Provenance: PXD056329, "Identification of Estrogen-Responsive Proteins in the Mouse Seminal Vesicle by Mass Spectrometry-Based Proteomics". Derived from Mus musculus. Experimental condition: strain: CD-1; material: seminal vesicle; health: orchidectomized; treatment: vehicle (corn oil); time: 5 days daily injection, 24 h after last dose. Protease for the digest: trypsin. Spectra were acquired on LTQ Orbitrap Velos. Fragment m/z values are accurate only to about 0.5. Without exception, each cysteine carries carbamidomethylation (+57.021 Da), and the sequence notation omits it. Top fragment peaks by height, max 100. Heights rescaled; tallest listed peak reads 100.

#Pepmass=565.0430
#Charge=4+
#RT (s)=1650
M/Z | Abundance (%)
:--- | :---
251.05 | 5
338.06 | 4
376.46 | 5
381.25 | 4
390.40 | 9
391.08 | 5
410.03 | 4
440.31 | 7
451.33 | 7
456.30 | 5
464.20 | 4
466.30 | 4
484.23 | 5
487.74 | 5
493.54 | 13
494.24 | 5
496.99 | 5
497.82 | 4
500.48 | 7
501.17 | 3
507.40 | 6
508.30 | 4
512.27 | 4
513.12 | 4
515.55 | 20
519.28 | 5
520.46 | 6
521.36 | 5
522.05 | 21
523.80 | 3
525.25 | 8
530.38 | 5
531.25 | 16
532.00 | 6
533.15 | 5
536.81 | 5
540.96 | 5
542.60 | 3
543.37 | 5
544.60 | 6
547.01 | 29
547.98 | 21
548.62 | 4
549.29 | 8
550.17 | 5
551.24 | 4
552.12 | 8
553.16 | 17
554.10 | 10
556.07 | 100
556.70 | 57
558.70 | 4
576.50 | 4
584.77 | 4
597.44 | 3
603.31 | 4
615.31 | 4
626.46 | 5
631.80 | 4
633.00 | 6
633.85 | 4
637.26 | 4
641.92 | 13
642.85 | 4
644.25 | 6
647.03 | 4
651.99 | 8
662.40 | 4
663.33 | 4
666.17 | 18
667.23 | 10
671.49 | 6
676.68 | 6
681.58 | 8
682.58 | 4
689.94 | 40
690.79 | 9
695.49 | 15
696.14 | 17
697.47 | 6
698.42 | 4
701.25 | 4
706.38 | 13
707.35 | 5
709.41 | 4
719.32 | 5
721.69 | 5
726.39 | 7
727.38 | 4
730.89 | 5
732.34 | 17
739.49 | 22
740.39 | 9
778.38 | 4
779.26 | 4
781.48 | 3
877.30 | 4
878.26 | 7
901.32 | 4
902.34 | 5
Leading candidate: TANKDHLVNAYNHLFESKR
How sure: near certain
Alternatives: none in contention
Mods: none
Theoretical neutral mass: 2256.1400 Da
Error: +1.3 ppm
Bonds covered: 4 of 18
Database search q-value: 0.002
Source protein: Peptidyl-prolyl cis-trans isomerase FKBP3 (Fkbp3, Q62446)
Location: 53-71
Protein's organism: Mus musculus
Order not fixed by the main ion series: T1-L7, N9-L14, E16-R19
Peak annotations: 493.54: y12 3+ or b13 3+; 519.28: y4; 531.25: y13 3+ or b14 3+; 666.17: y5; 689.94: y11 2+; 739.49: y12 2+